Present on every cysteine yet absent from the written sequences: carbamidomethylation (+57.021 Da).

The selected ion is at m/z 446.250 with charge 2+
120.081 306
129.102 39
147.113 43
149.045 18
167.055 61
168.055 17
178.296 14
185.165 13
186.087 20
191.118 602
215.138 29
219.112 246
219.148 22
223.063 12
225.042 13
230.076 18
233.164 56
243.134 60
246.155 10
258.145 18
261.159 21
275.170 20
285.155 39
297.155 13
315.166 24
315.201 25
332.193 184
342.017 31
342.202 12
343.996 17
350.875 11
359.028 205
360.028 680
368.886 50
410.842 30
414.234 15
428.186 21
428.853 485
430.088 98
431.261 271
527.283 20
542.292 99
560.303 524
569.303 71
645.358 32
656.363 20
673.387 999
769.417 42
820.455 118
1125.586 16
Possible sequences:
- AFIEVGQK, probability 0.99
Modified residues: none; Molecular formula: C41H66N10O12; Theoretical neutral mass: 890.4862 Da; Intensity explained: 65%; Backbone bonds with an ion: 7 of 7; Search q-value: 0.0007; Residues the ladder does not order: none
Peak annotations:
120.081 306 imm(F)
129.102 39 y1-H2O
147.113 43 y1
149.045 18 unknown
167.055 61 unknown
168.055 17 unknown
178.296 14 unknown
185.165 13 unknown
186.087 20 internal-GQ
191.118 602 a2
215.138 29 internal-IE-CO
219.112 246 b2
219.148 22 unknown
223.063 12 unknown
225.042 13 unknown
230.076 18 unknown
233.164 56 internal-FI-CO
243.134 60 internal-IE
246.155 10 unknown
258.145 18 y2-NH3
261.159 21 internal-FI
275.170 20 y2
285.155 39 internal-VGQ
297.155 13 unknown
315.166 24 y3-NH3
315.201 25 unknown
332.193 184 b3
342.017 31 unknown
342.202 12 internal-IEV
343.996 17 unknown
350.875 11 unknown
359.028 205 unknown
360.028 680 unknown
368.886 50 unknown
410.842 30 unknown
414.234 15 y4-NH3
428.186 21 unknown
428.853 485 unknown
430.088 98 unknown
431.261 271 y4
527.283 20 unknown
542.292 99 b5-H2O
560.303 524 b5
569.303 71 unknown
645.358 32 unknown
656.363 20 y6-NH3
673.387 999 y6
769.417 42 unknown
820.455 118 y7
1125.586 16 unknown

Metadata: Enzymatic digestion was performed using trypsin. The spectra were recorded on Orbitrap Fusion Lumos. Multiply charged fragments may be listed at their singly charged m/z, since the data were charge-deconvoluted.